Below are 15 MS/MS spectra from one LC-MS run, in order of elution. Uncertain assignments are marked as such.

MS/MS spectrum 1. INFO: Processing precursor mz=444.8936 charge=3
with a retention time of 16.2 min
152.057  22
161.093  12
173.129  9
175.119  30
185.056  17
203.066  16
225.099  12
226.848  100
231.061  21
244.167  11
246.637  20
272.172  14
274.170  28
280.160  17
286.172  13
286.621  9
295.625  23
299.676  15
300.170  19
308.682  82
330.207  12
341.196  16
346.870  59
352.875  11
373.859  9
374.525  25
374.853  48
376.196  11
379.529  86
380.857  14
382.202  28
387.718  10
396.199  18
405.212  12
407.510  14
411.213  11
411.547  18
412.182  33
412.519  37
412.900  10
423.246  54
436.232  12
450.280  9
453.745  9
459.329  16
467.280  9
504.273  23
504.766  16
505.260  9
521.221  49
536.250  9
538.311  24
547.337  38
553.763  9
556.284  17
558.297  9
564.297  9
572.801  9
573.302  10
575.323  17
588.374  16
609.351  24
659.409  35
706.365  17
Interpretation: TSHTSIMARSLE, 75%
Assignments: 161.093: a2, 382.202: y10(3+), 411.213: y11(3+), 453.745: y8(2+), 504.273: y9(2+), 558.297: y5-17, 572.801: y10(2+), 573.302: y10(2+) isotope, 575.323: y5, 706.365: y6

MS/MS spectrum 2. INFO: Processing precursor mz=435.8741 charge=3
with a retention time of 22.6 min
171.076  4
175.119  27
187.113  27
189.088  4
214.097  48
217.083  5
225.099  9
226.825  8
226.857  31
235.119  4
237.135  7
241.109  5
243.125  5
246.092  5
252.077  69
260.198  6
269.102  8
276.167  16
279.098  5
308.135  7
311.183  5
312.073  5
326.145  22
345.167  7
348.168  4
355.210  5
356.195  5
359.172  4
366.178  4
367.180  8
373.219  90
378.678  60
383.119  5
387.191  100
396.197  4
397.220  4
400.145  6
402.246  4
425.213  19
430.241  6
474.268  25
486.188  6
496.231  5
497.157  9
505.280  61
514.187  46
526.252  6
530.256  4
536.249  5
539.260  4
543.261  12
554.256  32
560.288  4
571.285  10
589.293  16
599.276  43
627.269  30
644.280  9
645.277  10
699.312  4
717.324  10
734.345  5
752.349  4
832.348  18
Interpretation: TSHVEYDTPTR, 99%
Modified residues: none
Protein: Elongation factor Tu (tufA, P0A6N3)
Specificity: one end was not made by the enzyme
Assignments: 171.076: b2-18, 175.119: y1, 187.113: y3(2+), 189.088: b2, 276.167: y2, 308.135: b3-18, 326.145: b3, 348.168: HVE-18 internal, 355.210: y3-18, 356.195: y3-17, 366.178: HVE internal, 373.219: y3, 397.220: a4, 425.213: b4, 474.268: y4, 536.249: b5-18, 554.256: b5, 571.285: y5-18, 589.293: y5, 699.312: b6-18, 717.324: b6, 734.345: y6-18, 752.349: y6, 832.348: b7

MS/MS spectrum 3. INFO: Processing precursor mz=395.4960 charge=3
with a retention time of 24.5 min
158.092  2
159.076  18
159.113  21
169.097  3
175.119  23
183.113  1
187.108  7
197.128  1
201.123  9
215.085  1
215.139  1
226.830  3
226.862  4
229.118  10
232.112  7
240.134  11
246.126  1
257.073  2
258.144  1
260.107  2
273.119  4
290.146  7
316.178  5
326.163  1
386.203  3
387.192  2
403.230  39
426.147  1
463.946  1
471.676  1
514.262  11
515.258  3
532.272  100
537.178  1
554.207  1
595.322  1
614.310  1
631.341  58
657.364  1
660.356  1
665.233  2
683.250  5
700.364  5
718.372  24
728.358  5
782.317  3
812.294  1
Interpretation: unidentified

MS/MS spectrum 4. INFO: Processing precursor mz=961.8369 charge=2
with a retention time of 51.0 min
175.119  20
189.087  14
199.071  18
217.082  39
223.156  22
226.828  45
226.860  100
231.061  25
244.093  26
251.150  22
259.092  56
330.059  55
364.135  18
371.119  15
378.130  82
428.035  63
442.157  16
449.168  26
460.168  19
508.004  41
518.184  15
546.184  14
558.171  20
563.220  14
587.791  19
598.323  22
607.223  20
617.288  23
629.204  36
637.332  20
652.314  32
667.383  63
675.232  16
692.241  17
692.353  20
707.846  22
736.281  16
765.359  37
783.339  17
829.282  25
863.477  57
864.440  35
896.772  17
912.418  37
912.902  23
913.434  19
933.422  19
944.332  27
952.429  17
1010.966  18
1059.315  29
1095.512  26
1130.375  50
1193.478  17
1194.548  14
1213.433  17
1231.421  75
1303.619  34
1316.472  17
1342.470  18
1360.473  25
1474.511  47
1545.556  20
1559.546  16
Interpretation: DDFANETADDAEAGDSEE and a sodium ion in place of a proton (+21.982 Da), position not fixed by the fragments, 90%
Protein: Small ribosomal subunit protein bS6 (rpsF, P0A4D1)
Assignments: 231.061: b2, 244.093: AGD internal, 259.092: y2-18, 364.135: y3, 378.130: b3, 449.168: b4, 546.184: b5-17, 563.220: b5, 607.223: y6, 675.232: b6-17, 692.241: b6, 829.282: y8, 1130.375: y11, 1213.433: y12-18, 1231.421: y12, 1316.472: b12, 1342.470: y13-18, 1360.473: y13, 1474.511: y14, 1545.556: y15, 1559.546: b15

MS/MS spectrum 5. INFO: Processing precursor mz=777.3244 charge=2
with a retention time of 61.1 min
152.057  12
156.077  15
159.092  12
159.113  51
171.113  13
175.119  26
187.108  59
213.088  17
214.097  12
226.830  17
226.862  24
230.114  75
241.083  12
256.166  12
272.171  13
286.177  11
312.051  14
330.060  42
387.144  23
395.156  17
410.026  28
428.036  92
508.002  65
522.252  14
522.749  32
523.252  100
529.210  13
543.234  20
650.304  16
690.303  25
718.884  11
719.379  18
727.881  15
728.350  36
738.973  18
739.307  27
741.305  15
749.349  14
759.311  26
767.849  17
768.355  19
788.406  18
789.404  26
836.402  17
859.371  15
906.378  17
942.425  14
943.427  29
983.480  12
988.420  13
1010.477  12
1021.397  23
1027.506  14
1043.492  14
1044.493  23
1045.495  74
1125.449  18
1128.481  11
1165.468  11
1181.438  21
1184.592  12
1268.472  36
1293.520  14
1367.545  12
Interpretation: SVVSC(cam)DTDFGVC(cam)AH, 99%
Modified residues: carbamidomethylation on C5 and carbamidomethylation on C12
Protein: DNA-directed RNA polymerase subunit beta' (rpoC, P0A8T8)
Specificity: one end was not made by the enzyme
Assignments: 156.077: y1, 159.113: a2, 187.108: b2, 286.177: b3, 387.144: y3, 543.234: y5, 690.303: y6, 906.378: y8, 1021.397: y9, 1181.438: y10, 1268.472: y11, 1367.545: y12

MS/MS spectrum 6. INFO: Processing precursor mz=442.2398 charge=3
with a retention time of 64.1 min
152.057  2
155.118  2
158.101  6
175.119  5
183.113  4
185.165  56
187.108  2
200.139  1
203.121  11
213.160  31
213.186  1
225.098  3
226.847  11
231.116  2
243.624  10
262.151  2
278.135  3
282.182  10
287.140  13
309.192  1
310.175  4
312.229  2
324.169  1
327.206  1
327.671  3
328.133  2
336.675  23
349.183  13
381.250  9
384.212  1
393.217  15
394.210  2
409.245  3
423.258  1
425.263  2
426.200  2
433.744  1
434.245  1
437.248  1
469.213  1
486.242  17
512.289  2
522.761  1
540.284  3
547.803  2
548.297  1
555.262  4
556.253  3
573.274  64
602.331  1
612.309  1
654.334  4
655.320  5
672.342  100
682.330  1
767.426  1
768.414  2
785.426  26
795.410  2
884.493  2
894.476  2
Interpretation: MVN(-nh3)LVIVSHSSR, 75%
Assignments: 175.119: y1, 185.165: LV-28 internal, 187.108: VS internal, 203.121: a2, 213.160: LV internal, 225.098: SH internal, 231.116: b2, 243.624: y4(2+), 262.151: y2, 278.135: y5-18(2+), 287.140: y5(2+), 310.175: VN(-nh3)L internal, 312.229: VIV internal, 324.169: VSH internal, 327.671: y6-18(2+), 328.133: b3, 336.675: y6(2+), 349.183: y3, 384.212: y7-18(2+), 393.217: y7(2+), 409.245: VN(-nh3)LV internal, 423.258: N(-nh3)LVI internal, 433.744: y8-18(2+), 437.248: IVSH internal, 469.213: y4-17, 486.242: y4, 512.289: a5, 540.284: b5, 547.803: y10(2+), 555.262: y5-18, 556.253: y5-17, 573.274: y5, 654.334: y6-18, 655.320: y6-17, 672.342: y6, 785.426: y7, 884.493: y8

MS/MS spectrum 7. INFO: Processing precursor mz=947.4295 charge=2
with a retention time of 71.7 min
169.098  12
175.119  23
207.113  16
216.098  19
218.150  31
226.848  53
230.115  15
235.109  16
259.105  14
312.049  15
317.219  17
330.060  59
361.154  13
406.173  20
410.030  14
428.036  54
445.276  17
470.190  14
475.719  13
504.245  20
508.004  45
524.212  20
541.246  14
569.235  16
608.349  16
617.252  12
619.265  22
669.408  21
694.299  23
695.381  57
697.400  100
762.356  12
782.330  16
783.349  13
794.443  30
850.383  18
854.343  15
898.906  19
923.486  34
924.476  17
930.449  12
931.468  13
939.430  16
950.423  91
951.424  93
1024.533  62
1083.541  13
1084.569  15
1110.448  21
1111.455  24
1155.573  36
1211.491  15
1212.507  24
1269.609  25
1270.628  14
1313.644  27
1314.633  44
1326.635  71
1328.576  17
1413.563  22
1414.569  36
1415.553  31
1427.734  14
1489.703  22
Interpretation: REQLGLPSSDTEISDSC(cam), 35%
Assignments: 669.408: a6, 697.400: b6, 794.443: b7, 1083.541: b10, 1313.644: b12

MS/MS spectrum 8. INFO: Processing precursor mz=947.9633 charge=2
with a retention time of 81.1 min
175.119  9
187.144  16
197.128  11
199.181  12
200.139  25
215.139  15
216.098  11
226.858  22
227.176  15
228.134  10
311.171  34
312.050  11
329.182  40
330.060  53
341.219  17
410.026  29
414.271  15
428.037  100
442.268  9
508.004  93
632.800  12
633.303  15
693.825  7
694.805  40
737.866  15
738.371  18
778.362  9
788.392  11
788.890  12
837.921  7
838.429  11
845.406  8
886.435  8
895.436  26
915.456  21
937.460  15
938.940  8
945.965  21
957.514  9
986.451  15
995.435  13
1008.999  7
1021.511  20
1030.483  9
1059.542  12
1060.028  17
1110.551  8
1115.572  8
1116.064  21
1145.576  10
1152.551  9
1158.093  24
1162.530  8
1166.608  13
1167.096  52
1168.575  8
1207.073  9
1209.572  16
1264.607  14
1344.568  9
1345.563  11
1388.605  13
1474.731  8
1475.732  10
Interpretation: IIVACDAGMGSSAM(ox)GAGVLR, 80%
Assignments: 175.119: y1, 199.181: a2, 227.176: b2, 957.514: y11-64, 1021.511: y11, 1145.576: y13-64, 1152.551: y12, 1209.572: y13

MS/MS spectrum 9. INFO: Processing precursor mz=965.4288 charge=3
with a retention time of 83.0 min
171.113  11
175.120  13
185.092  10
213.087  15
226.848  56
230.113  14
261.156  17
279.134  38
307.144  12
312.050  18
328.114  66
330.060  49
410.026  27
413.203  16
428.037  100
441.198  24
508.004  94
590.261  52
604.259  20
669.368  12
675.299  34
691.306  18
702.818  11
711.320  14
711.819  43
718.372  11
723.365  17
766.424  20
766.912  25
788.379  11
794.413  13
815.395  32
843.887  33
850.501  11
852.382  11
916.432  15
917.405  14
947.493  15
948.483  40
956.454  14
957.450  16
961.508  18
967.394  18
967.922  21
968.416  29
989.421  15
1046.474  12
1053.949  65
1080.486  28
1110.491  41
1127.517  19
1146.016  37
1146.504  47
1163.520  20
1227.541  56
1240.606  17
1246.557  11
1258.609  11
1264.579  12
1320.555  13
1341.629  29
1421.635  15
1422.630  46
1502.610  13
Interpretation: not identified

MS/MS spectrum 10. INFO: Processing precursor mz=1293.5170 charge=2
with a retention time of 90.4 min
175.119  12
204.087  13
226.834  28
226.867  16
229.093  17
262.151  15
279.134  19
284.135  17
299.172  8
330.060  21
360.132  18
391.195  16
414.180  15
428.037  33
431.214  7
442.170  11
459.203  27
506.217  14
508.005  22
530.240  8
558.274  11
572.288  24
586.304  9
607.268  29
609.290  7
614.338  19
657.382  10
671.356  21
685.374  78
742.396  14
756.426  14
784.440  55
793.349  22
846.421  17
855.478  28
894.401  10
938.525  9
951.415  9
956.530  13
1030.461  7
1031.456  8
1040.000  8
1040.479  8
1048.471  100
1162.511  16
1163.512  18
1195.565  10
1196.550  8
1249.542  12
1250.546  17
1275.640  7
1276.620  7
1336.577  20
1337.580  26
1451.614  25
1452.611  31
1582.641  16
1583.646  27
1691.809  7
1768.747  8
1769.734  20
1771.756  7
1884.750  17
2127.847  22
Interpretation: GGNMVDQDWMDSSNPGTWTDESR selected as M+1, 30% or GGNMVDQ(deam)DWMDSSNPGTWTDESR, 25% or GGNMVDQDWMDSSN(deam)PGTWTDESR, 5%
Assignments for the leading candidate: 175.119: y1, 229.093: b3, 262.151: y2, 360.132: b4, 391.195: y3, 442.170: b5-17, 459.203: b5, 506.217: y4, 607.268: y5, 793.349: y6, 894.401: y7, 951.415: y8, 1030.461: y9-18, 1031.456: y9-18 isotope, 1048.471: y9, 1162.511: y10, 1163.512: y10 isotope, 1249.542: y11, 1250.546: y11 isotope, 1336.577: y12, 1337.580: y12 isotope, 1451.614: y13, 1452.611: y13 isotope, 1582.641: y14, 1583.646: y14 isotope

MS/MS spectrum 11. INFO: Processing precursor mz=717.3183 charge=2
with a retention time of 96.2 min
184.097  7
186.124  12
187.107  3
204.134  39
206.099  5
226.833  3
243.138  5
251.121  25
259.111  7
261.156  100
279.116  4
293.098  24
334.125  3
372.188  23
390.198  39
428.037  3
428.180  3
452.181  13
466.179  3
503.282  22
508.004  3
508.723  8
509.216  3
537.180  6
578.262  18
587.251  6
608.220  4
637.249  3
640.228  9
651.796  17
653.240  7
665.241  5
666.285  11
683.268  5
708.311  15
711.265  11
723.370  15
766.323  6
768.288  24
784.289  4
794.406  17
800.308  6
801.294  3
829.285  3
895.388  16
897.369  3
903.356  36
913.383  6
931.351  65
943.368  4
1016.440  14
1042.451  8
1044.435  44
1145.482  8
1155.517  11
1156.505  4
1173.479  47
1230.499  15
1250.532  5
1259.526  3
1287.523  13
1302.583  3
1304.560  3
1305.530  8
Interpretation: SNMFC(cam)AGYLEGGK, 95%
Modified residues: carbamidomethylation on C5
Protein: Serine protease 1 (PRSS1, P00760)
Specificity: one end was not made by the enzyme
Assignments: 186.124: y2-18, 187.107: y2-17, 204.134: y2, 243.138: LE internal, 251.121: MF-28 internal, 261.156: y3, 279.116: MF internal, 372.188: y4-18, 390.198: y4, 503.282: y5, 640.228: b5, 683.268: a6, 708.311: precursor-18(2+), 711.265: b6, 723.370: y7, 768.288: b7, 794.406: y8, 903.356: a8, 931.351: b8, 1016.440: a9, 1044.435: b9, 1145.482: a10, 1173.479: b10, 1230.499: b11, 1259.526: a12, 1287.523: b12

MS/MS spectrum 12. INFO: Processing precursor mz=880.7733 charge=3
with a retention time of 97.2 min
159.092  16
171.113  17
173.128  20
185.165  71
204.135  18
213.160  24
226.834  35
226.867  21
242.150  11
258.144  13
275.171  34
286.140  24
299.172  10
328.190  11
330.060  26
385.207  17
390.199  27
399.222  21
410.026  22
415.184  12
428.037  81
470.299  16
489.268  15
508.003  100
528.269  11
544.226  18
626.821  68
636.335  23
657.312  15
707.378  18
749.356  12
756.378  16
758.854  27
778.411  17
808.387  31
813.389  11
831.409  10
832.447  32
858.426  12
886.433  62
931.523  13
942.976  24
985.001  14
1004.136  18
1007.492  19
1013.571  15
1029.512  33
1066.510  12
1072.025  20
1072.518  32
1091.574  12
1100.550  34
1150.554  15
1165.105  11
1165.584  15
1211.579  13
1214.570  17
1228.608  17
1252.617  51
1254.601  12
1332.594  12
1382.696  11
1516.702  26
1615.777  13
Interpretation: LVDGLEEIGVVC(cam)QQAGGHAAFVDAGK, 99%
Modified residues: carbamidomethylation on C12
Protein: Tryptophanase (tnaA, Q8XB34)
Specificity: one end was not made by the enzyme
Assignments: 171.113: GL internal, 185.165: a2, 204.135: y2, 213.160: b2, 258.144: y3-17, 275.171: y3, 286.140: DGL internal, 328.190: b3, 385.207: b4, 390.199: y4, 399.222: EIGV internal, 415.184: DGLE internal, 489.268: y5, 636.335: y6, 707.378: y7, 756.378: b7, 758.854: y15(2+), 778.411: y8, 808.387: y16(2+), 886.433: y18(2+), 942.976: y19(2+), 1007.492: y20(2+), 1029.512: y11, 1072.025: y21(2+), 1072.518: y21(2+) isotope, 1100.550: y12, 1211.579: y13-17, 1214.570: y24(2+), 1228.608: y13, 1516.702: y15, 1615.777: y16

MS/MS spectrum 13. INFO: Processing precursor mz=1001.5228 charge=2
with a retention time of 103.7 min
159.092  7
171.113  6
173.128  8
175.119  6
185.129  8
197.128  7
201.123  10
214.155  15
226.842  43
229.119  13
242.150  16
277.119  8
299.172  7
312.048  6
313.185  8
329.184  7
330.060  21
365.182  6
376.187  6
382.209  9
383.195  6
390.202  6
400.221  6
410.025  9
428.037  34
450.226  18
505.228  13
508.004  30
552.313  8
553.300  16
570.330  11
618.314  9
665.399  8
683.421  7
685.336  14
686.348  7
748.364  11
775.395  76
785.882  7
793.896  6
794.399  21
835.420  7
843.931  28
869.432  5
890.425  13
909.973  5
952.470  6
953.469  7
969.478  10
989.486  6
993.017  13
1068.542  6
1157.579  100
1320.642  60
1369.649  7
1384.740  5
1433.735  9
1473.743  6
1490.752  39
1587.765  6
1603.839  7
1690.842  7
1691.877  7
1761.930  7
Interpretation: VEFEITN(deam)GAKGPSAANVIAL, 50% or VEFEITNGAKGPSAAN(deam)VIAL, 25%
These differ only in where the modification sits.
Assignments for the leading candidate: 185.129: y2-18, 201.123: a2, 229.119: b2, 376.187: b3, 505.228: b4, 618.314: b5, 785.882: b16-17(2+), 794.399: b16(2+), 835.420: b17-17(2+), 843.931: b17(2+), 993.017: precursor-17(2+), 1384.740: y15, 1473.743: b15, 1587.765: b16

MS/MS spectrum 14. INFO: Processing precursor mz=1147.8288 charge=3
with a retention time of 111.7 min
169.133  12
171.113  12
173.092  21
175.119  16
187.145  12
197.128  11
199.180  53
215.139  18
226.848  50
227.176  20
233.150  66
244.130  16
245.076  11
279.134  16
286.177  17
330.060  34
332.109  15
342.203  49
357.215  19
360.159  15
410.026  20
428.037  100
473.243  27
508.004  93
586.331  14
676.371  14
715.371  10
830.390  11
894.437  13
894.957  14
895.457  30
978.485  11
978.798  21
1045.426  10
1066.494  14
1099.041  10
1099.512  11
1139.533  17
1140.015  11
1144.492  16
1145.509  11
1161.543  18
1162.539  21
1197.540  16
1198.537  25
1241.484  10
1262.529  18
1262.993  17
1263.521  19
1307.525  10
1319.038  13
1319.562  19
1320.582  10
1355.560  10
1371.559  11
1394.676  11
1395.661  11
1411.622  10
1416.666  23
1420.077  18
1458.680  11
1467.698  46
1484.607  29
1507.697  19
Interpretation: unidentified

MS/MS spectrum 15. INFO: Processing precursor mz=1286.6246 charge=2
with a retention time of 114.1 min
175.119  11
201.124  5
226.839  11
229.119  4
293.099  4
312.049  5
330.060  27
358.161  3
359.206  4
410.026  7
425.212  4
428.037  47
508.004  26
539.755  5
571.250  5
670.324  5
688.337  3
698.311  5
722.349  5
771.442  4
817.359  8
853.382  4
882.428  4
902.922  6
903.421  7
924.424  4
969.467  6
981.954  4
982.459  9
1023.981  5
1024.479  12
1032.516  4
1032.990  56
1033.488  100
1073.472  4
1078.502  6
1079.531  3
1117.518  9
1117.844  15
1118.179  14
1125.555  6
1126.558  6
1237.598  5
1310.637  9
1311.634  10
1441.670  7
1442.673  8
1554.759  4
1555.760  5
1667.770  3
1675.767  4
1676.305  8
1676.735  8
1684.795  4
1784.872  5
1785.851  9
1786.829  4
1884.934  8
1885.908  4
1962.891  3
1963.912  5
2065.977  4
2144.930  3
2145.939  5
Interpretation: EMGTGLVVTELMGQ(deam)GVSAITGDYSR, 70%
Assignments: 175.119: y1, 425.212: y3, 571.250: b6-18, 670.324: b7-18, 688.337: b7, 698.311: y6, 882.428: y8, 969.467: y9, 1125.555: y11, 1126.558: y11 isotope, 1311.634: y13, 1442.673: y14, 1555.760: y15, 1667.770: y16-17, 1684.795: y16, 1785.851: y17, 1884.934: y18

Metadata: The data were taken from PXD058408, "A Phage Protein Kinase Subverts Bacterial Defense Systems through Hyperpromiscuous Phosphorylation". Sample species: Escherichia coli. Conditions of this sample: material: cells. Protein digestion was performed with trypsin. Method used for fragmentation: HCD.